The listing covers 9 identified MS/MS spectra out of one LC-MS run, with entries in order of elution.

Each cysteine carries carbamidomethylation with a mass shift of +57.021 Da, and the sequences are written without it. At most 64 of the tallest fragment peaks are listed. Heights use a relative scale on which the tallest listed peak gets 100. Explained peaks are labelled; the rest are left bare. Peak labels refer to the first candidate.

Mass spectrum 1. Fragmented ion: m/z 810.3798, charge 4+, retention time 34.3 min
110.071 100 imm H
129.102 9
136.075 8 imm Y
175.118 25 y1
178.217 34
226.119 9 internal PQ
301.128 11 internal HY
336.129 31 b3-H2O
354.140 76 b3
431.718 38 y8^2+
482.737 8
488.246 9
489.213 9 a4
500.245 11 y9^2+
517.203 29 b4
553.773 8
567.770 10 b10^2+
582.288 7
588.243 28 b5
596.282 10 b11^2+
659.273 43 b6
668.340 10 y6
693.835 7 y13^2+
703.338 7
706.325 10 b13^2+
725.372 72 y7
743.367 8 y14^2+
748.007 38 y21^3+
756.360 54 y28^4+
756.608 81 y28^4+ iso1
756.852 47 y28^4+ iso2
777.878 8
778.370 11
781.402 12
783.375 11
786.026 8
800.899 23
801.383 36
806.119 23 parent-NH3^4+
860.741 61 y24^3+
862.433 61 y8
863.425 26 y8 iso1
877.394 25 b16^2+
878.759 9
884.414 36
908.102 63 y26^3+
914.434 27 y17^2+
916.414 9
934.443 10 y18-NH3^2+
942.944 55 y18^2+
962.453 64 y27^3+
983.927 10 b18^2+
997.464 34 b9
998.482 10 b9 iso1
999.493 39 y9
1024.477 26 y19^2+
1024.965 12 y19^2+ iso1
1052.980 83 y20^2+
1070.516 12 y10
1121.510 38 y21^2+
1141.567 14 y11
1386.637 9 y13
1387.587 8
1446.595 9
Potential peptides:
  SEHYAAPQLHGYGPMNVNMAAHHGAGAFFR: secure, 99%
Modified residues: none | Calculated mass: 3237.4774 Da | Intensity explained: 85% | Bond coverage: 20 of 29 | Residues the ladder does not order: S1-E2, P7-L9, P14-N16, A25-F29

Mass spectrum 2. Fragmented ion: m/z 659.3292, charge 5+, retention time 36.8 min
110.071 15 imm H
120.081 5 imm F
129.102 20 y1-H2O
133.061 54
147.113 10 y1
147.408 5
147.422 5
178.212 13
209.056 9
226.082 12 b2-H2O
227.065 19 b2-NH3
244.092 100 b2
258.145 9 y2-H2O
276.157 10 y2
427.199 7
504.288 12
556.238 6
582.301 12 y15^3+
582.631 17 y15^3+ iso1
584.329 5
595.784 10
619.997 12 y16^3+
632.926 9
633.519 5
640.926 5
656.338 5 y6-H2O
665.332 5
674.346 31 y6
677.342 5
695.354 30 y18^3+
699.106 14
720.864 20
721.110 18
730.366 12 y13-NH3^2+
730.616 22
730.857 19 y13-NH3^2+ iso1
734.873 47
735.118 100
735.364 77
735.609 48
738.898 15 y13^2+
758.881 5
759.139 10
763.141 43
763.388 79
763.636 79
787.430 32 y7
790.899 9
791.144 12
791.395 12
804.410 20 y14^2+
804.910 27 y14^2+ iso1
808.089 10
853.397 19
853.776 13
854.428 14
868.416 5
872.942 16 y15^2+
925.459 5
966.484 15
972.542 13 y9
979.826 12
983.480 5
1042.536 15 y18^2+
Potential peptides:
  DQLGSSFHSHLPELHMFQTQGKIGNQVEK: probable, 90%
Modified residues: none | Calculated mass: 3291.6095 Da | Intensity explained: 36% | Bond coverage: 11 of 28 | Residues the ladder does not order: D1-Q2, L3-L11, P12-E13, F17-Q20, G21-K22, G24-V27

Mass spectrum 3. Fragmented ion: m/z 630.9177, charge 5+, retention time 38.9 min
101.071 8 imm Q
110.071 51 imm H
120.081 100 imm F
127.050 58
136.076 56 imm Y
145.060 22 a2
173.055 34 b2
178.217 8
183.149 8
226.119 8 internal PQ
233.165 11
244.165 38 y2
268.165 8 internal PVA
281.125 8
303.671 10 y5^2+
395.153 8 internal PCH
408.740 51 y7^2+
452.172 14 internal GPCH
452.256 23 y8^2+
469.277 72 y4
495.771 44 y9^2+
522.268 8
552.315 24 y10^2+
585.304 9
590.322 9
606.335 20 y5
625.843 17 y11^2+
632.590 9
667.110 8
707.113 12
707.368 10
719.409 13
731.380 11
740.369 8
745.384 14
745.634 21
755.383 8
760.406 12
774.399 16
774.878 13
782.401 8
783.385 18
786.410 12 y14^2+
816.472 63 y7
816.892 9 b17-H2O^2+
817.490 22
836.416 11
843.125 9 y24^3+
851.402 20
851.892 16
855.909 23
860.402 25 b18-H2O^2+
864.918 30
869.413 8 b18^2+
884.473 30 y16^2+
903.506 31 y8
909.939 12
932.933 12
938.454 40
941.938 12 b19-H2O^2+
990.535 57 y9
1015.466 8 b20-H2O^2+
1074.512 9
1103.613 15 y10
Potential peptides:
  GDGPCHPAAGVNIHPVASYFLSSPLHPQPK: probable, 90%
Modified residues: only the fixed ones | Calculated mass: 3149.5505 Da | Intensity explained: 64% | Bond coverage: 13 of 29 | Residues the ladder does not order: G1-D2, G3-H6, P7-H14, P15-V16, A17-S18, P24-L25, P27-Q28, P29-K30

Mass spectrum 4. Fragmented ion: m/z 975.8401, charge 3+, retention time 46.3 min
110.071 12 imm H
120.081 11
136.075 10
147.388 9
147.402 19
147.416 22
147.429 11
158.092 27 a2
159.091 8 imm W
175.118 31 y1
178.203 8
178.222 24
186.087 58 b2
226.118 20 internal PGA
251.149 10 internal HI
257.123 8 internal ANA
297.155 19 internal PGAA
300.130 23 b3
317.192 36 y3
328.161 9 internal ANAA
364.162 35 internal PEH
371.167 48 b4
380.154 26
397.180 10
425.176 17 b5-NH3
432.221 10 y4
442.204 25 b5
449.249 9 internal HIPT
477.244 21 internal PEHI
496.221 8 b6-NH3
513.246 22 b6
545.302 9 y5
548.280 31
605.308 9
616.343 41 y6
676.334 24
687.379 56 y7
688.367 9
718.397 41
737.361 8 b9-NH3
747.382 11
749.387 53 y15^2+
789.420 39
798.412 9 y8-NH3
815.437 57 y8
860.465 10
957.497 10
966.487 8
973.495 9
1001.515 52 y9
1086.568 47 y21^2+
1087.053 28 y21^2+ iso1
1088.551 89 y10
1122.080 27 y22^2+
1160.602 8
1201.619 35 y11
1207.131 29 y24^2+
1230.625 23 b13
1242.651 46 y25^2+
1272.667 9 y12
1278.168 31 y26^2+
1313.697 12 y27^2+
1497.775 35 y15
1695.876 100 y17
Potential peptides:
  NANAAAGLAPEHIPTPGAALSWQAAIDAAR: secure, 99%
Modified residues: none | Calculated mass: 2924.4893 Da | Intensity explained: 78% | Bond coverage: 20 of 29 | Residues the ladder does not order: N1-A2, G7-L8, P10-I13, P14-T15, P16-A18

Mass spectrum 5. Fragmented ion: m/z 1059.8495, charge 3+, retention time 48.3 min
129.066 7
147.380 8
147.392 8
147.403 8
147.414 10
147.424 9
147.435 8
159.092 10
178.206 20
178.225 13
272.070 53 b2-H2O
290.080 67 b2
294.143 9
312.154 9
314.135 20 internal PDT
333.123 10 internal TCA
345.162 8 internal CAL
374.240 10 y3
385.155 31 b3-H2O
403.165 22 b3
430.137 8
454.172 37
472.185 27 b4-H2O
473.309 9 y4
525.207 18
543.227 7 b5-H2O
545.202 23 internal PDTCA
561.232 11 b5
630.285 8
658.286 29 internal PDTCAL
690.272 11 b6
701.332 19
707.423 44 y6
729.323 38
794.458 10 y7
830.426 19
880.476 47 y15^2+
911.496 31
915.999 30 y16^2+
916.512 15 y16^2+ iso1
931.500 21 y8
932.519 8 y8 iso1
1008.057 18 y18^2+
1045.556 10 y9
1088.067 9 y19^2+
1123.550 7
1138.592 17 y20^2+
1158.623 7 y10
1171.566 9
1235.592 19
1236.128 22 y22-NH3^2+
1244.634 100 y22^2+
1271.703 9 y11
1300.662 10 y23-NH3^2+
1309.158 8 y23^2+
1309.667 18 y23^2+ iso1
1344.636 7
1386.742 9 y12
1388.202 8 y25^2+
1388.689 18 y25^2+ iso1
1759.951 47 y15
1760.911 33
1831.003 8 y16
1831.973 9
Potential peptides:
  ECLSAEPDTCALAPYLDLLNHSPHVQVK: secure, 99%
Modified residues: only the fixed ones | Calculated mass: 3176.5271 Da | Intensity explained: 69% | Bond coverage: 18 of 27 | Residues the ladder does not order: E1-C2, S4-A5, P7-D8, A11-L12, P14-L16, P23-H24, Q26-K28

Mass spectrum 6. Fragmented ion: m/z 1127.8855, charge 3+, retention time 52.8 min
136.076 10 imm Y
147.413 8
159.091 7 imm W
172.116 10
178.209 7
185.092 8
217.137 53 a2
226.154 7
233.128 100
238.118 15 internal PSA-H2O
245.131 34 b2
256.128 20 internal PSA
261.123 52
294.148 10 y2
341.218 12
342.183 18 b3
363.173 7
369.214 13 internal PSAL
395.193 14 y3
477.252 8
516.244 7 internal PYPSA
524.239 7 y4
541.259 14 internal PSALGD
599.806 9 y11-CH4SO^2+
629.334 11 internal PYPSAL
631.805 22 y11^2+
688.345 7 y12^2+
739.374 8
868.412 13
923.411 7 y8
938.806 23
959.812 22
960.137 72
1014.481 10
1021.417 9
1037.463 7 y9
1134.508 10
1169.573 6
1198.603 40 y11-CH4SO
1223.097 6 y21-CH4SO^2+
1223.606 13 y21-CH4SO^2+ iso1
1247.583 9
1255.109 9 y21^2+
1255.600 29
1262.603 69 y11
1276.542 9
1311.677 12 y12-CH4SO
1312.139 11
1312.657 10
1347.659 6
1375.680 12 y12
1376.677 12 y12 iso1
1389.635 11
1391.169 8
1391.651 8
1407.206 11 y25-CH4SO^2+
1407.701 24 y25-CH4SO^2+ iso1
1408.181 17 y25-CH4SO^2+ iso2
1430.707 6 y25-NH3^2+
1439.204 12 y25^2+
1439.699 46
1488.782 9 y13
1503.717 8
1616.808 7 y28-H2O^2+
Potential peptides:
  MLPYPSALGDQYWEEILLPKNGENVETM[+15.9949]K: probable, 90%
Modified residues: oxidation on M28 | Calculated mass: 3380.6309 Da | Intensity explained: 50% | Bond coverage: 12 of 28 | Residues the ladder does not order: M1-L2, P5-L8, G9-I16, P19-K20, G22-V25, M28-K29

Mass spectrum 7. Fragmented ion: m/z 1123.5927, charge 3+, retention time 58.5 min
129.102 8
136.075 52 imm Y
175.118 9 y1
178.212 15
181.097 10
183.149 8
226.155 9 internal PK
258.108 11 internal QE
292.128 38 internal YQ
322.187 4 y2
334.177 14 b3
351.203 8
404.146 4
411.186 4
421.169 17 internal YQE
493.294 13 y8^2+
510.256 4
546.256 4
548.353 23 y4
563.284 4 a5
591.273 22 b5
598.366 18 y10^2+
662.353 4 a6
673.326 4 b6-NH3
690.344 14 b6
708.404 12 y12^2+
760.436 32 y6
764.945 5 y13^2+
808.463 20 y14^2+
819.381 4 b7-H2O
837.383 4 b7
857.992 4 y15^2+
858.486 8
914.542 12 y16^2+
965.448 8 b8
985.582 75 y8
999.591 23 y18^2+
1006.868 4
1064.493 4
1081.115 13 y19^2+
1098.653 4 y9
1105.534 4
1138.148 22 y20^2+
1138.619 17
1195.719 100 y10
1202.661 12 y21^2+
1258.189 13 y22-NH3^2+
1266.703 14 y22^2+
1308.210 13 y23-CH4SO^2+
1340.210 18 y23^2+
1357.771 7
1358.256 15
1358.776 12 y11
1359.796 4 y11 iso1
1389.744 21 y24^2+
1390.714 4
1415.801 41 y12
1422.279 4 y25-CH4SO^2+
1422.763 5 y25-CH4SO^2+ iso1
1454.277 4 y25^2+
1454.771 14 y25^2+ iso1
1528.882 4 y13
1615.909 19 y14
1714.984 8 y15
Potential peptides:
  GLYQEVM[+15.9949]QENYGILVSLGYPIPKPDLIFR: secure, 99%
Modified residues: oxidation on M7 | Calculated mass: 3367.7526 Da | Intensity explained: 86% | Bond coverage: 22 of 28 | Residues the ladder does not order: G1-Y3, G12-I13, P22-K23, P24-D25

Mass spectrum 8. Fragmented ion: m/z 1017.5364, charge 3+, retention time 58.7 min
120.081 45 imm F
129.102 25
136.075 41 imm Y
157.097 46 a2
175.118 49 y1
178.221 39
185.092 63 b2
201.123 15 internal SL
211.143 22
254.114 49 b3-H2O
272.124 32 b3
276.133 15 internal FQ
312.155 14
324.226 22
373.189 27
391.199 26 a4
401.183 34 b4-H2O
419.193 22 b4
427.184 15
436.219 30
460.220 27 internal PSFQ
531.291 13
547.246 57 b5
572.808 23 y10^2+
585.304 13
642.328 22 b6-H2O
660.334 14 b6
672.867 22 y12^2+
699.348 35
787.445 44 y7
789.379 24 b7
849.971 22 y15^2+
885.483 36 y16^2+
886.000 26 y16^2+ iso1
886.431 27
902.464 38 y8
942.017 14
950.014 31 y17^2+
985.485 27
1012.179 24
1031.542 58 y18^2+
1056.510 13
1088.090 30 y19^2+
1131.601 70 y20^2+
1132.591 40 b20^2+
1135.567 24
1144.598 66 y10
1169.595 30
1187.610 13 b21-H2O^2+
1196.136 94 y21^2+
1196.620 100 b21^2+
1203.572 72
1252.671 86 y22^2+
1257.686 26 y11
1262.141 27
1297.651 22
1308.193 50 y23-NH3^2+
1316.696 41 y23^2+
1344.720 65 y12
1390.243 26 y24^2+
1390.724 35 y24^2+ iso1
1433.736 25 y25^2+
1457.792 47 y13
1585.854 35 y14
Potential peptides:
  SPSFQLESLYEAIQLSLKNDQNSGLIR: secure, 99%
Modified residues: none | Calculated mass: 3049.5720 Da | Intensity explained: 76% | Bond coverage: 20 of 26 | Residues the ladder does not order: S1-P2, K18-N19, N22-I26

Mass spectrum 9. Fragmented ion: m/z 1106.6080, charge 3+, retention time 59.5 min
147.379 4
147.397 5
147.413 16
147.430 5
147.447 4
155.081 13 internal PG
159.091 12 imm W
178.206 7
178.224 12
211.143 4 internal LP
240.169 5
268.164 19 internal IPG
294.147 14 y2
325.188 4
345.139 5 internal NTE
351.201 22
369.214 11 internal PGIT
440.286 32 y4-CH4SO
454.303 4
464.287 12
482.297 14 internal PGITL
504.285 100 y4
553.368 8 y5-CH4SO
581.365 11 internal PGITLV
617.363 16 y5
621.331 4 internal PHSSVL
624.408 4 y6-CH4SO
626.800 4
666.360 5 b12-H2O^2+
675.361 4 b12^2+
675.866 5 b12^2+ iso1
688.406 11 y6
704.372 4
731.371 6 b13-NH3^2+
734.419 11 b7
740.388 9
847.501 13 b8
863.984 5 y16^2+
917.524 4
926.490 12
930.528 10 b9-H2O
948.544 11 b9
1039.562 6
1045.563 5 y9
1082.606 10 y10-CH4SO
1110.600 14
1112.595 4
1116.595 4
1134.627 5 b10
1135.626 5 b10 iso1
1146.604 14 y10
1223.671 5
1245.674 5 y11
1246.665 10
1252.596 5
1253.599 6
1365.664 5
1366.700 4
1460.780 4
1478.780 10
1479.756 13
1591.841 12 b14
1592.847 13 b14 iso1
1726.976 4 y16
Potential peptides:
  LLPHSSVLTWNTEIPGITLVTEDIALPLM[+15.9949]K: probable, 90%
Modified residues: oxidation on M29 | Calculated mass: 3316.7993 Da | Intensity explained: 66% | Bond coverage: 13 of 29 | Residues the ladder does not order: L1-V7, N11-T12, E13-I14, P15-L19, E22-I24, P27-L28, M29-K30

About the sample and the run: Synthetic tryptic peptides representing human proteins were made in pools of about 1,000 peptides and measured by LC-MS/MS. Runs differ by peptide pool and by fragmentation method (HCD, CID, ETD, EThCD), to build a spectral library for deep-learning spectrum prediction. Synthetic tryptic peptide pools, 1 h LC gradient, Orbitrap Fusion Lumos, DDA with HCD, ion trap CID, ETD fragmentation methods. Method used for fragmentation: HCD. No biological sample was used; the peptides were synthesised.